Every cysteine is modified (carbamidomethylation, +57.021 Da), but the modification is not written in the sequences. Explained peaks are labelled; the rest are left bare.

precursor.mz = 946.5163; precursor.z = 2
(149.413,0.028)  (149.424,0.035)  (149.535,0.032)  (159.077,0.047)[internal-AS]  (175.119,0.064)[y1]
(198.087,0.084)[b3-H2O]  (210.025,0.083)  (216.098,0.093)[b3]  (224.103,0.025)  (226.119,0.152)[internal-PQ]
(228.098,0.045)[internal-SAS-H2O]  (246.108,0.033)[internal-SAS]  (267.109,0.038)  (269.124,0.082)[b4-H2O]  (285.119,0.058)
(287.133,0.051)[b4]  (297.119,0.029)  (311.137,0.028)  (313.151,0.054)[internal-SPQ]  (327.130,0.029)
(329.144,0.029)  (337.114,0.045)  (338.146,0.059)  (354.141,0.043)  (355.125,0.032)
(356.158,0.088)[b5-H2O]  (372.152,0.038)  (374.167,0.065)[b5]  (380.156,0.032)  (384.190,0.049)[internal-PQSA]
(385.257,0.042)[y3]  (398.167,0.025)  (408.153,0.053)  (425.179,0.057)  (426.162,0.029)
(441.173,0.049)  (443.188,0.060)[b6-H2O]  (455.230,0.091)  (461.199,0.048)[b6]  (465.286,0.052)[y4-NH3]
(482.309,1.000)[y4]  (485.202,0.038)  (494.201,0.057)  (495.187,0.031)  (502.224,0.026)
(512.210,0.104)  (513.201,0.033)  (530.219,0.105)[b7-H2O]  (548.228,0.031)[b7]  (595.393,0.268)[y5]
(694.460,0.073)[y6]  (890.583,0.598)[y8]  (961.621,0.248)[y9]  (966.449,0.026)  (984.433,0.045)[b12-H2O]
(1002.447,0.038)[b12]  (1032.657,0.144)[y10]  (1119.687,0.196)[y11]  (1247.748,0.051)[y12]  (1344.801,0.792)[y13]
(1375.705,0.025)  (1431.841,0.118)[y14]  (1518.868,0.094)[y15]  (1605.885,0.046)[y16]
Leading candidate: GASASSSPQSAAPVVLPPLR
Match probability: 0.99
Competing matches: nothing close
Molecular formula: C82H138N24O27
Calculated monoisotopic mass: 1891.0163 Da
Precursor mass error: +0.9 ppm
Share of listed intensity explained: 79%
Precursor neutral mass: 1891.018 Da
Order taken from the database: G1-S3, P13-V14, P18-L19

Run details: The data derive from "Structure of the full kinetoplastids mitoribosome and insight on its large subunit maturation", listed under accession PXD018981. Organisms in this study: Leishmania tarentolae and Trypanosoma cruzi cruzi. Proteolysis: trypsin. Instrument used: Q Exactive. Fragmentation used: HCD.